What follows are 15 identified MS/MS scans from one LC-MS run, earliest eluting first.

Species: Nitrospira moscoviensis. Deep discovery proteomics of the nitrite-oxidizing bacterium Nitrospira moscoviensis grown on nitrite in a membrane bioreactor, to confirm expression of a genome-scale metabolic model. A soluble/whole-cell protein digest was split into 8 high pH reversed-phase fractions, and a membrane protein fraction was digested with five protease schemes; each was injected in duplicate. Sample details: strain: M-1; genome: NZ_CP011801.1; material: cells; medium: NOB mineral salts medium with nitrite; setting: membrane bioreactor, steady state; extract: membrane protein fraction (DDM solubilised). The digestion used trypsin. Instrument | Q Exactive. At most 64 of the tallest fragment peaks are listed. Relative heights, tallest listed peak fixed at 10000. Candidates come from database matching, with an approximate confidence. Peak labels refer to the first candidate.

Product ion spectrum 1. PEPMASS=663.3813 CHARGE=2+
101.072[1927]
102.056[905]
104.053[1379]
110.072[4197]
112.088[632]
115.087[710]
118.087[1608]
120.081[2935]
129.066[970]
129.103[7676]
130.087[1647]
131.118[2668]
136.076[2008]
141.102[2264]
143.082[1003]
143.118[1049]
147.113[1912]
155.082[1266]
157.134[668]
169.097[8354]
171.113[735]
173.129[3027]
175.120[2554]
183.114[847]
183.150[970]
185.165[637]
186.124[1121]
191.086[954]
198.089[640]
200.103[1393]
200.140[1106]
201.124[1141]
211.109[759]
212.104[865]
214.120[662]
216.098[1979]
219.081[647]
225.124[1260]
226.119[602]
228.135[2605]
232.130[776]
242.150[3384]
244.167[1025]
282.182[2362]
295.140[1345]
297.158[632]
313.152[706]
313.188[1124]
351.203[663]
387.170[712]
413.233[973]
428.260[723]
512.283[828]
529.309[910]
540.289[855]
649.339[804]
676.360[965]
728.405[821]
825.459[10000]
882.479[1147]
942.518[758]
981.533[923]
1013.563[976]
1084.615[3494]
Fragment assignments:
118.087 y1
232.130 y3
942.518 y10
1013.563 y11
1084.615 y12
242.150 b2
313.188 b3
882.479 b9
981.533 b10
214.120 y3-H2O
225.124 b2-NH3
101.072 imm(Q)
102.056 imm(E)
112.088 imm(R-NH3)
Best candidate: IQAAGGRVEVIGGV, 0.90
Theoretical neutral mass: 1324.7463 Da
Bonds covered: 7 of 13
From protein: Large ribosomal subunit protein uL15 (rplO, A0A0K2G9M5)

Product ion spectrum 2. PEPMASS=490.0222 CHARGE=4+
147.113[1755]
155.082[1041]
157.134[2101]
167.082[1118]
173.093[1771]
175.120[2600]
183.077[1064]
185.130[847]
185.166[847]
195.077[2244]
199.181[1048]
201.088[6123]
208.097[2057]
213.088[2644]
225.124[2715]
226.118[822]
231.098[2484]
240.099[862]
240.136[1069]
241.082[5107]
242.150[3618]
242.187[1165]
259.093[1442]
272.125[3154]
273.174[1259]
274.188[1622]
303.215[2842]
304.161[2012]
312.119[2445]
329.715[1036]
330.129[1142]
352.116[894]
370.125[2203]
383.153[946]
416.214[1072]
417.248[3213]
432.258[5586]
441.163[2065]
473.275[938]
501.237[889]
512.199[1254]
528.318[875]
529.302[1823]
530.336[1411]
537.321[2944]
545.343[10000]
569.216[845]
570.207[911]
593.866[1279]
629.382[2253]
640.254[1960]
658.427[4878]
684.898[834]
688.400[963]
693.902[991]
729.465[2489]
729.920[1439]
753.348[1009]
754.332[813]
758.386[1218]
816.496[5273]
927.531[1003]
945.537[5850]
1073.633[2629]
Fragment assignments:
147.113 y1
303.215 y2
432.258 y3
545.343 y4
273.174 y4^2+
658.427 y5
329.715 y5^2+
729.465 y6
816.496 y7
945.537 y8
473.275 y8^2+
1073.633 y9
537.321 y9^2+
593.866 y10^2+
629.382 y11^2+
693.902 y12^2+
242.150 b2
528.318 y4-NH3
927.531 y8-H2O
684.898 y12-H2O^2+
225.124 b2-NH3
753.348 b7-H2O
754.332 b7-NH3
157.134 internal-AI-CO
173.093 internal-EA-CO
183.077 internal-EA-H2O
185.130 internal-AI
201.088 internal-EA
231.098 internal-EE-CO
241.082 internal-EE-H2O
242.187 internal-IK
259.093 internal-EE
272.125 internal-AEA
312.119 internal-EEA-H2O
330.129 internal-EEA
416.214 internal-KESA
Best candidate: LQEEAEAIKESALLERK, 0.99
Theoretical neutral mass: 1956.0528 Da
Bonds covered: 13 of 16
From protein: LysM domain-containing protein (NITMOv2_2298, A0A0K2GCW8)

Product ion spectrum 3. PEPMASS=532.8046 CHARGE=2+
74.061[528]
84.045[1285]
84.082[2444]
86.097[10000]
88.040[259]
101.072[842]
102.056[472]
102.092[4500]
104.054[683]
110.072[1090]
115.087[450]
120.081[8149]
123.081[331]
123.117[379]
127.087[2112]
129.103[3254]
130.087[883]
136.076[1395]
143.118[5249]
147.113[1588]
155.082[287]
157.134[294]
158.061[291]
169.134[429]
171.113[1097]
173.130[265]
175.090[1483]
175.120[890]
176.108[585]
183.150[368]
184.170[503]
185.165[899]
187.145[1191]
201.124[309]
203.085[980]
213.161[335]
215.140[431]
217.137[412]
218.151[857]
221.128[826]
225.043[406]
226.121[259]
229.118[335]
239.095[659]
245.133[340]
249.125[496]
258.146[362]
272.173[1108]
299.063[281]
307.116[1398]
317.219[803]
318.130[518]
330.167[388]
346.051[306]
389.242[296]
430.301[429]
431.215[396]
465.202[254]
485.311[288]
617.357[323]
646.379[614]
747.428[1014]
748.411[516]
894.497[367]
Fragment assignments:
147.113 y1
218.151 y2
317.219 y3
430.301 y4
646.379 y6
747.428 y7
894.497 y8
171.113 b2
129.103 y1-H2O
130.087 y1-NH3
201.124 y2-NH3
143.118 a2
185.165 internal-IV-CO
213.161 internal-IV
221.128 internal-FT-CO
229.118 internal-DI
249.125 internal-FT
318.130 internal-TTD
330.167 internal-TDI
431.215 internal-TTDI
465.202 internal-FTTD
74.061 imm(T)
84.082 imm(K-NH3)
86.097 imm(L/I)
88.040 imm(D)
120.081 imm(F)
Best candidate: GLFTTDIVAK, 0.99
Theoretical neutral mass: 1063.5914 Da
Bonds covered: 7 of 9
From protein: Lipoprotein (NITMOv2_1951, A0A0K2GBP1)

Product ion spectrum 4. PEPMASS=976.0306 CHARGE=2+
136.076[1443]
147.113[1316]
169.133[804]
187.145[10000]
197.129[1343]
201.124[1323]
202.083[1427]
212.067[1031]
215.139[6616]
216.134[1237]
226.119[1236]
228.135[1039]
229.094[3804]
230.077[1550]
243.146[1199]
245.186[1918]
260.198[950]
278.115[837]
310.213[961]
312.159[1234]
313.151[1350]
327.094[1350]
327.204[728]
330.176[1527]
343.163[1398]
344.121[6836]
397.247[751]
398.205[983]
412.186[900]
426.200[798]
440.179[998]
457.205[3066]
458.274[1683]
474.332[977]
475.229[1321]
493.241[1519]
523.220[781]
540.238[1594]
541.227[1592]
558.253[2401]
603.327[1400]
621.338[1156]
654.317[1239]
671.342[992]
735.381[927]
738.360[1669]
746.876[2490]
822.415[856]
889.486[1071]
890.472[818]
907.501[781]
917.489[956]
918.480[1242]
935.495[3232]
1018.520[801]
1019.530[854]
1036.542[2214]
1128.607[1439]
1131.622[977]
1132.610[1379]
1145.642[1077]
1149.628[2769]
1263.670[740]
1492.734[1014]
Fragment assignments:
147.113 y1
260.198 y2
474.332 y4
202.083 b2
330.176 b3
493.241 b4
313.151 b3-NH3
475.229 b4-H2O
136.076 imm(Y)
Best candidate: NSKYNSLTINNDITLLK, 0.90
Theoretical neutral mass: 1950.0422 Da
Bonds covered: 6 of 16
From protein: Chymotrypsinogen A (P00766)

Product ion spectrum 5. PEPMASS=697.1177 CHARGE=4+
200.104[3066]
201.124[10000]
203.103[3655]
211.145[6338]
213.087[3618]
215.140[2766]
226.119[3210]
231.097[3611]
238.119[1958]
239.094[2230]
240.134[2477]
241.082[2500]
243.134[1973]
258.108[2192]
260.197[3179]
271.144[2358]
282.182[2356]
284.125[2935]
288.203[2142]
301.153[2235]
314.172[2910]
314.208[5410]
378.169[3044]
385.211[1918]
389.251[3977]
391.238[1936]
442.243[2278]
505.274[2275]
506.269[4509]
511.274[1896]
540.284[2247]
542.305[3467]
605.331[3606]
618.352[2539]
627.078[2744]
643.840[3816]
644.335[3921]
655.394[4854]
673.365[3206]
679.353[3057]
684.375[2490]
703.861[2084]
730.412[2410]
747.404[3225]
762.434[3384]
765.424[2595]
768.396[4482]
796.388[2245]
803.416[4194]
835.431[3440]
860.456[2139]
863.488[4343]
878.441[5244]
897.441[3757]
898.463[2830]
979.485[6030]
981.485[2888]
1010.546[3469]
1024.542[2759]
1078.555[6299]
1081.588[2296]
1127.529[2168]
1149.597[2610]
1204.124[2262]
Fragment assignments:
288.203 y2
389.251 y3
796.388 y6
511.274 y8^2+
1078.555 y9
1149.597 y10
1204.124 y21^2+
835.431 y22^3+
211.145 b2
282.182 b3
768.396 y13-H2O^2+
1010.546 y17-NH3^2+
Best candidate: LPAPPSEGRVDLQLYAGPKEYDTLR, 0.90
Theoretical neutral mass: 2784.4446 Da
Bonds covered: 9 of 24
From protein: Membrane protein insertase YidC (oxaA, A0A0K2G780)

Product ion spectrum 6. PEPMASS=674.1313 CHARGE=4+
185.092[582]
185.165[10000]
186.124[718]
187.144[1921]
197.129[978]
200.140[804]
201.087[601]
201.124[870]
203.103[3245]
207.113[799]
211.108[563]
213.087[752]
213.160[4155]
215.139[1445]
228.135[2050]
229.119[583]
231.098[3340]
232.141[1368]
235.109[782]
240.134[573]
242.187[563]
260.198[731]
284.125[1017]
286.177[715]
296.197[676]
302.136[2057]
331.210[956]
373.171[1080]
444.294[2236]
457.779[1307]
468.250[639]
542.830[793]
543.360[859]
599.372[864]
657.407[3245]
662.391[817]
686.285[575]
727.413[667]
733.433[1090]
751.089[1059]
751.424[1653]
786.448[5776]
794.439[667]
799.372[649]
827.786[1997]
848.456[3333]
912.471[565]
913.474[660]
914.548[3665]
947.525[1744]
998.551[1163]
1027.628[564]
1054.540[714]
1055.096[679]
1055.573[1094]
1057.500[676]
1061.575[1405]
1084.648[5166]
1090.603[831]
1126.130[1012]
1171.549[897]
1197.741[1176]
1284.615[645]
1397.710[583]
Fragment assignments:
232.141 y2
331.210 y3
444.294 y4
543.360 y5
657.407 y6
786.448 y7
914.548 y8
457.779 y8^2+
1027.628 y9
1084.648 y10
542.830 y10^2+
1197.741 y11
599.372 y11^2+
998.551 y18^2+
1055.096 y19^2+
1090.603 y20^2+
727.413 y20^3+
1126.130 y21^2+
751.089 y21^3+
827.786 y23^3+
213.160 b2
296.197 b3-H2O
794.439 b8-H2O
185.165 a2
187.144 internal-LT-CO
197.129 internal-LT-H2O
200.140 internal-IN-CO
201.087 internal-EA
203.103 internal-TE-CO
213.087 internal-TE-H2O
215.139 internal-LT
228.135 internal-IN
231.098 internal-TE
242.187 internal-LK
284.125 internal-TEA-H2O
302.136 internal-TEA
373.171 internal-TEAA
751.424 y21^3+ M+1
Best candidate: VLTEAAINGREDNLLGLKENVIVGR, 0.99
Theoretical neutral mass: 2692.4872 Da
Bonds covered: 15 of 24
From protein: DNA-directed RNA polymerase subunit beta' (rpoC, A0A0K2G9J9)

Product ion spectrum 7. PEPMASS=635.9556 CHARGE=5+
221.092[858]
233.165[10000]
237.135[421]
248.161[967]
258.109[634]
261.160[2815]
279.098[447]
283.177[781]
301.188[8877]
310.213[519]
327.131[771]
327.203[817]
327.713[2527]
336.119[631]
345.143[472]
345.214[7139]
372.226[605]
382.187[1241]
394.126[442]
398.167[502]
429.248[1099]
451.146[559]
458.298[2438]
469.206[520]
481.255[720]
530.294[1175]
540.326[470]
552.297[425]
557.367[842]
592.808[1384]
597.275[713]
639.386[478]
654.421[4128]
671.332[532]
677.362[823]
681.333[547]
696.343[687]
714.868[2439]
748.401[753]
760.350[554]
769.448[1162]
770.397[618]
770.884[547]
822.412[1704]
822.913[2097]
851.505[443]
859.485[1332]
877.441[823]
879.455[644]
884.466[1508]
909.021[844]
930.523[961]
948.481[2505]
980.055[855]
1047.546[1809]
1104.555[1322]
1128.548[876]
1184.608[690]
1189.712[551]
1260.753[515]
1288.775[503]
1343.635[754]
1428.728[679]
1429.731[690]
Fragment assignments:
248.161 y2
345.214 y3
458.298 y4
557.367 y5
654.421 y6
327.713 y6^2+
769.448 y7
884.466 y8
1047.546 y9
1104.555 y10
859.485 y25^3+
258.109 b3
671.332 b8
930.523 b20^2+
980.055 b21^2+
327.203 y3-H2O
398.167 b5-H2O
469.206 b6-H2O
283.177 internal-KGP
310.213 internal-PVL
336.119 internal-GYD
345.143 internal-ADGT
394.126 internal-YDD
451.146 internal-GYDD
Best candidate: AADGTALAGLKTHLKGPTGVVIGYDDPVLPTK, 0.90
Theoretical neutral mass: 3174.7289 Da
Bonds covered: 14 of 31
From protein: Multifunctional fusion protein (rplJL, A0A0K2G9H7)
Probable second peptide in the scan: FLSQPFHVAEAFTGAPGK, 3+, precursor 635.33. Ions: b2 261.160, y3 301.188, y4 372.226, y5 429.248, y6 530.294, y7 677.362, y8 748.401, y9 877.441, y10 948.481, y12 1184.608, y14 1428.728

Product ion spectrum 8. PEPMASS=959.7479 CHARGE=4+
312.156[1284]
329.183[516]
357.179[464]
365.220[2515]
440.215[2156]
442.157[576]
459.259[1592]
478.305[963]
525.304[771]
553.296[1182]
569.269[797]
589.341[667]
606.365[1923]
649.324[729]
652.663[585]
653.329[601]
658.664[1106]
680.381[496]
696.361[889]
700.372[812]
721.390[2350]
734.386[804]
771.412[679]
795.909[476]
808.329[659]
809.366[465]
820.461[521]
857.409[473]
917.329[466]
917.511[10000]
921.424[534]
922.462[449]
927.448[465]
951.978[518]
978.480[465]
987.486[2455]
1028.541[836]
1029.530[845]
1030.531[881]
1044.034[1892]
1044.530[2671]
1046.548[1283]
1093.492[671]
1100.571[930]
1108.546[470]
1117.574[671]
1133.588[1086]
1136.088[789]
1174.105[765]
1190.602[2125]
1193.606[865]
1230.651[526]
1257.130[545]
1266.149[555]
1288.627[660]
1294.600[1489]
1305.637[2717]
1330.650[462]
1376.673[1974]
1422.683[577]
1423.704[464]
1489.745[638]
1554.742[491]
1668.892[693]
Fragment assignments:
365.220 y3
478.305 y4
606.365 y5
721.390 y6
820.461 y7
917.511 y8
459.259 y8^2+
1046.548 y9
1133.588 y10
1190.602 y11
1305.637 y12
653.329 y12^2+
1376.673 y13
1489.745 y14
1554.742 b13
1117.574 b21^2+
1174.105 b22^2+
1230.651 b23^2+
1266.149 b24^2+
589.341 y5-NH3
1028.541 y9-H2O
1029.530 y9-NH3
1288.627 y12-NH3
1422.683 b12-NH3
1108.546 b21-H2O^2+
312.156 internal-PVD
357.179 internal-DQI
440.215 internal-PVDQ
553.296 internal-PVDQI
569.269 internal-PEADR
700.372 internal-PVDQIF
1030.531 y9-NH3 M+1
Best candidate: FIPEADRPKQQEDKPAGPASALLADGSEPVDQIFAK, 0.90
Theoretical neutral mass: 3834.9428 Da
Bonds covered: 14 of 35
From protein: Putative dihem cytochrome c (NITMOv2_3642, A0A0K2GGR8)

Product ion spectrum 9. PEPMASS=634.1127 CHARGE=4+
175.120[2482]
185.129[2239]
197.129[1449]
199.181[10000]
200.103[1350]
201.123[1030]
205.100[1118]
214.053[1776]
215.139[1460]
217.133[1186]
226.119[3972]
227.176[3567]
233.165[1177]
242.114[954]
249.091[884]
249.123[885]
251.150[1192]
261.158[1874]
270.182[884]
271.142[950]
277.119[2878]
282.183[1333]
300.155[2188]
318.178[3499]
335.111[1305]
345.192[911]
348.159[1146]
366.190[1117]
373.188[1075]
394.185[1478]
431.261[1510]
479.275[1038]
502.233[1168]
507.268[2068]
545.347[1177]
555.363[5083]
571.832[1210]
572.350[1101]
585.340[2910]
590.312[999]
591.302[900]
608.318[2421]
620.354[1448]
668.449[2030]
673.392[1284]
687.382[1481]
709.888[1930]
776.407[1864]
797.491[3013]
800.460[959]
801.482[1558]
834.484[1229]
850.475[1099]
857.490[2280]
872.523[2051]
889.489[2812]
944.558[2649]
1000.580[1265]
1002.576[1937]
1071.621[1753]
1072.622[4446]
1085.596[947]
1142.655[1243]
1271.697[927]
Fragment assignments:
261.158 y2
318.178 y3
431.261 y4
673.392 y6
801.482 y7
872.523 y8
1000.580 y9
1071.621 y10
1142.655 y11
571.832 y11^2+
1271.697 y12
709.888 y13^2+
850.475 y16^2+
227.176 b2
620.354 b6
834.484 b8
1002.576 b10
687.382 b13-H2O^2+
199.181 a2
271.142 internal-AAQ
282.183 internal-PAI
348.159 internal-FEA
394.185 internal-AANH
Best candidate: LLAANHLTPAIFEAAQAKEILGNK, 0.99
Theoretical neutral mass: 2532.4064 Da
Bonds covered: 15 of 23
From protein: Putative Peptidyl-prolyl cis-trans isomerase D (NITMOv2_0866, A0A0K2G8J9)

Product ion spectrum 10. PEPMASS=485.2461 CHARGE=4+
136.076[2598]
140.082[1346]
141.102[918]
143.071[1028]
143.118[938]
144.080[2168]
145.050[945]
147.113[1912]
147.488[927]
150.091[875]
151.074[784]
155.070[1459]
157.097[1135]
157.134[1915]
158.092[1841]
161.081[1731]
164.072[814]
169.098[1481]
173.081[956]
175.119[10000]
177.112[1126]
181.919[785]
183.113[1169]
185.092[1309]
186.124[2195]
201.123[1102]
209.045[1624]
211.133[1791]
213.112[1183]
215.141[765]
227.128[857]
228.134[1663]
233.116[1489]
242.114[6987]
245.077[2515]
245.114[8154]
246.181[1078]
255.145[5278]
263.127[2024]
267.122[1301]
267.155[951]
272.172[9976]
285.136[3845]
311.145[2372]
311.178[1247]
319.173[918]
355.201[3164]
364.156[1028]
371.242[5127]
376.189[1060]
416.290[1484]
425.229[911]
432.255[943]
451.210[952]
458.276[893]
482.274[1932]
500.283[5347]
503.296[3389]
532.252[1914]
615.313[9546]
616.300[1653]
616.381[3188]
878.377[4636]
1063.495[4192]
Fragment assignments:
175.119 y1
272.172 y2
371.242 y3
500.283 y4
615.313 y5
186.124 b2
1063.495 b9
532.252 b9^2+
158.092 y1-NH3
255.145 y2-NH3
482.274 y4-H2O
169.098 b2-NH3
376.189 internal-DFL
Best candidate: GKGWRDTFDFLDEVPR, 0.90
Theoretical neutral mass: 1936.9432 Da
Bonds covered: 7 of 15
From protein: NADH-quinone oxidoreductase subunit C (nuoC, A0A0K2G6P8)

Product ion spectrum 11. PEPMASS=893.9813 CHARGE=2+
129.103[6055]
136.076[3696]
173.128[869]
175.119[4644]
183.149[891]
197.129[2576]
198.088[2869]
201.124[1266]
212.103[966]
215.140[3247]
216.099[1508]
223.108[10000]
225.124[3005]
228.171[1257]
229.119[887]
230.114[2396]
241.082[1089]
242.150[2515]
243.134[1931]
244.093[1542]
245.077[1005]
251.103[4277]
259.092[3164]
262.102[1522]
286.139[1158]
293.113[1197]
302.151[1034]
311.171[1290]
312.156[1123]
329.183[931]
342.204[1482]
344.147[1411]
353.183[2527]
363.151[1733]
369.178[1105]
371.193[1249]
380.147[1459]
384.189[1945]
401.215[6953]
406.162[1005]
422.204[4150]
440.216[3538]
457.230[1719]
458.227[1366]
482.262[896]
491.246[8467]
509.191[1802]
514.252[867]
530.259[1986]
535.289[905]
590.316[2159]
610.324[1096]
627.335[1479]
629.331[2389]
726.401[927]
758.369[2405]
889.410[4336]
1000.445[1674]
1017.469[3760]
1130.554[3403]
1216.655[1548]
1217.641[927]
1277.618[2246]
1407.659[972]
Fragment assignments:
262.102 y2
363.151 y3
491.246 y4
590.316 y5
1216.655 y11
243.134 b2
371.193 b3
458.227 b4
244.093 y2-H2O
245.077 y2-NH3
225.124 b2-H2O
353.183 b3-H2O
440.216 b4-H2O
610.324 b6-H2O
215.140 a2
286.139 internal-GLD
311.171 internal-LQS-H2O
329.183 internal-LQS
342.204 internal-VEL
344.147 internal-DVE
457.230 internal-LDVE
Best candidate: ELQSLGLDVELVKTQD, 0.99
Theoretical neutral mass: 1785.9360 Da
Bonds covered: 8 of 15
From protein: DNA-directed RNA polymerase subunit beta (rpoB, A0A0K2GAJ6)
Probable second peptide in the scan: SYEEFLQMEVEPER, 2+, precursor 893.40. Ions: y1 175.119, b2 251.103, b3 380.147, y3 401.215, b4 509.191, y4 530.259, y5 629.331, y6 758.369, y7 889.410, y8 1017.469, y9 1130.554, y10 1277.618

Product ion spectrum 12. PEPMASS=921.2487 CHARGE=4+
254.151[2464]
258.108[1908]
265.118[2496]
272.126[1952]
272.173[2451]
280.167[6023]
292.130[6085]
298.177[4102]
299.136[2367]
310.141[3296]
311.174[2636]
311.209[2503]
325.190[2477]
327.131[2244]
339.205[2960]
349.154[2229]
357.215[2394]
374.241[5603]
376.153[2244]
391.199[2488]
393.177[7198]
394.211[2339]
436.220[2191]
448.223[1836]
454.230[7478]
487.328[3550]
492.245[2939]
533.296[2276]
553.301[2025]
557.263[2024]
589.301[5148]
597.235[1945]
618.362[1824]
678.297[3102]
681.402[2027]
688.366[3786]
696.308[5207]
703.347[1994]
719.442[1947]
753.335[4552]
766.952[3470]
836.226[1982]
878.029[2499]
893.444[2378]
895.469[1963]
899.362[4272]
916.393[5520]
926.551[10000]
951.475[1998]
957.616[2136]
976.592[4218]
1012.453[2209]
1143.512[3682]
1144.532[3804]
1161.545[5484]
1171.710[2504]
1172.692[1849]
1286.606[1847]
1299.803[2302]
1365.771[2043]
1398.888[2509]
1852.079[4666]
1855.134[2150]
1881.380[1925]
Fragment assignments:
374.241 y3
487.328 y4
957.616 y8
1171.710 y10
1299.803 y11
1398.888 y12
878.029 y16^2+
1852.079 y17
926.551 y17^2+
597.235 b5
696.308 b6
753.335 b7
916.393 b8
1143.512 b10
357.215 y3-NH3
272.126 b3-CH4SO
678.297 b6-H2O
899.362 b8-NH3
1012.453 b9-NH3
280.167 internal-PVT-H2O
298.177 internal-PVT
311.174 internal-NPV
325.190 internal-INP
339.205 internal-PAGI
349.154 internal-SFN
391.199 internal-YIN
393.177 internal-TYQ
448.223 internal-SFNV
454.230 internal-PAGID
492.245 internal-VTYQ
553.301 internal-PAGIDV
589.301 internal-PVTYQ
688.366 internal-PVTYQV
Best candidate: TM[+15.9949]SFNVGYINPVTYQVPAGIDVKVDKQTIINIK, 0.90
Theoretical neutral mass: 3680.9488 Da
Bonds covered: 13 of 32
From protein: Large ribosomal subunit protein uL6 (rplF, A0A0K2G9V7)

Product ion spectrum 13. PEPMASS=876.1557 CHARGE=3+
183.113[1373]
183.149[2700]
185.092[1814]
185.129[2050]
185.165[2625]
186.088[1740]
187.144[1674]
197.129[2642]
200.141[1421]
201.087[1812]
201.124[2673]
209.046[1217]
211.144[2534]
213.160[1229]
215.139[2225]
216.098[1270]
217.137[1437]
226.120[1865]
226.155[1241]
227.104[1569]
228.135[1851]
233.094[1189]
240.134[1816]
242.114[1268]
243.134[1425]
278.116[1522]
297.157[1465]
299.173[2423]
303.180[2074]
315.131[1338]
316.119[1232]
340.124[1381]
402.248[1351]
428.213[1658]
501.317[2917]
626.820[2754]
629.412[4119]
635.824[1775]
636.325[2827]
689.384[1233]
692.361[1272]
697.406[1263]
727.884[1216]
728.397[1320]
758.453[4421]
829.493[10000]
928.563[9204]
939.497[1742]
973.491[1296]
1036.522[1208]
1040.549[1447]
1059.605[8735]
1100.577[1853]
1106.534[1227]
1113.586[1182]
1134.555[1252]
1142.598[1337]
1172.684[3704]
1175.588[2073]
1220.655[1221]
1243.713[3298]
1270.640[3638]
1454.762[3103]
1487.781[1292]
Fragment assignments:
303.180 y2
402.248 y3
501.317 y4
629.412 y5
758.453 y6
829.493 y7
928.563 y8
1059.605 y9
1172.684 y10
1243.713 y11
299.173 b3
428.213 b4
697.406 b6
939.497 b8
1040.549 b9
1270.640 b11
635.824 b11^2+
692.361 b12^2+
1454.762 b13
727.884 b13^2+
626.820 b11-H2O^2+
185.129 internal-LA
200.141 internal-VQ-CO
201.087 internal-AE
215.139 internal-EI-CO
228.135 internal-VQ
243.134 internal-EI
Best candidate: AVQEIRNQTTELALMVAEKVVQR, 0.99
Theoretical neutral mass: 2625.4272 Da
Bonds covered: 16 of 22
From protein: ATP synthase subunit b (atpF, A0A0K2GI75)

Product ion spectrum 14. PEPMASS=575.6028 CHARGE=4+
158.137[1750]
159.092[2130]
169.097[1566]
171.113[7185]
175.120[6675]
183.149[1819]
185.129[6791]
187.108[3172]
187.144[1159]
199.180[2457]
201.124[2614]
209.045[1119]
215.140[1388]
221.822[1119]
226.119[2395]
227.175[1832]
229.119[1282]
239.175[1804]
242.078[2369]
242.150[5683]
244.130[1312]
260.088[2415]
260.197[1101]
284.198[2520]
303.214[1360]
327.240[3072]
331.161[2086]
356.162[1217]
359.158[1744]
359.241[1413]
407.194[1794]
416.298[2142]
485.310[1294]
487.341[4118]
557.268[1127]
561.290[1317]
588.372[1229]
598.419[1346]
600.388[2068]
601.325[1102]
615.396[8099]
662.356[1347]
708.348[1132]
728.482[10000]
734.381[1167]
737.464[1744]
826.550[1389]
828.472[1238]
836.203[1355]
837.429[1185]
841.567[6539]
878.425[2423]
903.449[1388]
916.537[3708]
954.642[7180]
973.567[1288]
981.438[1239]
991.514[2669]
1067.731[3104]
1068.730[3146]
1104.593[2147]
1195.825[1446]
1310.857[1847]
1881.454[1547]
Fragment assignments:
303.214 y2
416.298 y3
487.341 y4
615.396 y5
728.482 y6
841.567 y7
954.642 y8
1067.731 y9
1195.825 y10
598.419 y10^2+
1310.857 y11
737.464 y12^2+
916.537 y16^2+
185.129 b2
242.150 b3
171.113 internal-IG
199.180 internal-IL-CO
227.175 internal-IL
242.078 internal-GSD-H2O
244.130 internal-DK
260.088 internal-GSD
284.198 internal-IGI
359.158 internal-GSDV
407.194 internal-YDK
1068.730 y9 M+1
Best candidate: AIGILGSDVYDKLLILQALRK, 0.99
Theoretical neutral mass: 2298.3675 Da
Bonds covered: 14 of 20
From protein: Uncharacterized protein (NITMOv2_1004, A0A0K2G8Z6)

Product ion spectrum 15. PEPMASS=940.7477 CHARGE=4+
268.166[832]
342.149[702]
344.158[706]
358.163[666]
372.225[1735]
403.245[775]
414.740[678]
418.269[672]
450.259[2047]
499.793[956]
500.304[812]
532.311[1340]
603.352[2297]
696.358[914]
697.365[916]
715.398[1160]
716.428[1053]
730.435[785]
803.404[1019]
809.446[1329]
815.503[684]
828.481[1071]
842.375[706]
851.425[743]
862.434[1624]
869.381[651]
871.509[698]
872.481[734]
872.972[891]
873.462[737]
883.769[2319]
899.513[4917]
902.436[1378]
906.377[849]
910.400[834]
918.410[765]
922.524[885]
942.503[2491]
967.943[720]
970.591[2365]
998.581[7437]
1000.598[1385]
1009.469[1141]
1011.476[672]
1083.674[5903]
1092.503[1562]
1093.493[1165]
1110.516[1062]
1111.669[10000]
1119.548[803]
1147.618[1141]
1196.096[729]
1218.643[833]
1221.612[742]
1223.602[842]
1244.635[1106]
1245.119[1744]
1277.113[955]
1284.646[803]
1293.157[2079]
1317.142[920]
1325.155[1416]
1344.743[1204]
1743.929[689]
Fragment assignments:
418.269 y4
532.311 y5
603.352 y6
716.428 y7
815.503 y8
1743.929 y16
872.481 y16^2+
851.425 y23^3+
1325.155 y24^2+
883.769 y24^3+
403.245 b3
500.304 b4
715.398 b6
828.481 b7
414.740 b7^2+
899.513 b8
450.259 b8^2+
998.581 b9
499.793 b9^2+
1111.669 b10
1293.157 y24-CH4SO^2+
697.365 b6-H2O
942.503 b17-H2O^2+
1221.612 b22-H2O^2+
970.591 a9
1083.674 a10
342.149 internal-PPM[+15.9949]
358.163 internal-EDI
Best candidate: VFRPQSIAVLPPM[+15.9949]ASQYDSAREDIQEVIANSLAK, 0.90
Theoretical neutral mass: 3758.9302 Da
Bonds covered: 14 of 33
From protein: Lipoprotein (NITMOv2_2289, A0A0K2GCM1)